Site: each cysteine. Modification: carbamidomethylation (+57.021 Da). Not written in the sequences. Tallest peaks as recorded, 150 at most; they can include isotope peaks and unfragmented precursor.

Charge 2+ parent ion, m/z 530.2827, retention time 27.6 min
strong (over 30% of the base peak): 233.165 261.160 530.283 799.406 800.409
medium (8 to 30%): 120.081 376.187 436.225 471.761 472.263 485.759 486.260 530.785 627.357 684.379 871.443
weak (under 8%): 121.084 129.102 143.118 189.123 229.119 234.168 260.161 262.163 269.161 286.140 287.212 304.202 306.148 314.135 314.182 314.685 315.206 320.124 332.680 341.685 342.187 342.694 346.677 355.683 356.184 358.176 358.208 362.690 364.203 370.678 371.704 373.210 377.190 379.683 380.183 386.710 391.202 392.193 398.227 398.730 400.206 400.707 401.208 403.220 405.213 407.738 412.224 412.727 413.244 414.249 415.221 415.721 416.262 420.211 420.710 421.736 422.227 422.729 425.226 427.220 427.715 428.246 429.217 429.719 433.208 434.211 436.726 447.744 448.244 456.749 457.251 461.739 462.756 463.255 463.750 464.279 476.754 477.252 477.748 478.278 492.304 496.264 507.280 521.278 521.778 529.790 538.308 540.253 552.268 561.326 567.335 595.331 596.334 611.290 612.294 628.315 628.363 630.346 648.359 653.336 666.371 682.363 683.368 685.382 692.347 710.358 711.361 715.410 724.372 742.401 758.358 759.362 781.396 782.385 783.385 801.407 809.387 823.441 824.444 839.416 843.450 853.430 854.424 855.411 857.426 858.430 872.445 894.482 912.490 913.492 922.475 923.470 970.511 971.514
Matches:
1) FIDGPNRAVA: 99%
PTMs: none
Calculated mass: 1058.5509 Da
Matched intensity: 82%
Bonds covered: 8 of 9
Neutral mass: 1058.551 Da
Stretches of unproven order: P5-N6
Interpreted peaks: 189.123 is y2 | 260.161 is y3 | 416.262 is y4 | 627.357 is y6 | 314.182 is y6++ | 684.379 is y7 | 342.694 is y7++ | 799.406 is y8 | 400.206 is y8++ | 912.490 is y9 | 456.749 is y9++ | 261.160 is b2 | 376.187 is b3 | 433.208 is b4 | 871.443 is b8 | 436.225 is b8++ | 970.511 is b9 | 485.759 is b9++ | 781.396 is y8-H2O | 391.202 is y8-H2O++ | 894.482 is y9-H2O | 447.744 is y9-H2O++ | 358.176 is b3-H2O | 392.193 is b7-NH3++ | 853.430 is b8-H2O | 427.220 is b8-H2O++ | 427.715 is b8-NH3++ | 476.754 is b9-H2O++ | 233.165 is a2 | 405.213 is a4 | 843.450 is a8 | 521.278 is p-H2O++ | 530.283 is p++ | 229.119 is internal-ID | 286.140 is internal-IDG | 342.187 is internal-NRA | 425.226 is internal-GPNR | 538.308 is internal-PNRAV | 120.081 is immonium F | 121.084 is immonium F iso1 | 234.168 is a2 iso1 | 262.163 is b2 iso1 | 314.685 is y6++ iso1 | 377.190 is b3 iso1 | 400.707 is y8++ iso1 | 401.208 is y8++ iso2 | 434.211 is b4 iso1 | 436.726 is b8++ iso1 | 448.244 is y9-H2O++ iso1 | 457.251 is y9++ iso1 | 477.252 is b9-H2O++ iso1 | 486.260 is b9++ iso1 | 521.778 is p-H2O++ iso1 | 530.785 is p++ iso1 | 628.363 is y6 iso1 | 685.382 is y7 iso1 | 800.409 is y8 iso1 | 801.407 is y8 iso2 | 872.445 is b8 iso1 | 913.492 is y9 iso1 | 971.514 is b9 iso1

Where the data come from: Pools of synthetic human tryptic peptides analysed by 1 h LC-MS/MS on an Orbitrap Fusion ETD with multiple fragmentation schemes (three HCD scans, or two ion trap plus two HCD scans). Recorded for this sample: run type: standard. Method used for fragmentation: HCD. Material: synthetic peptides.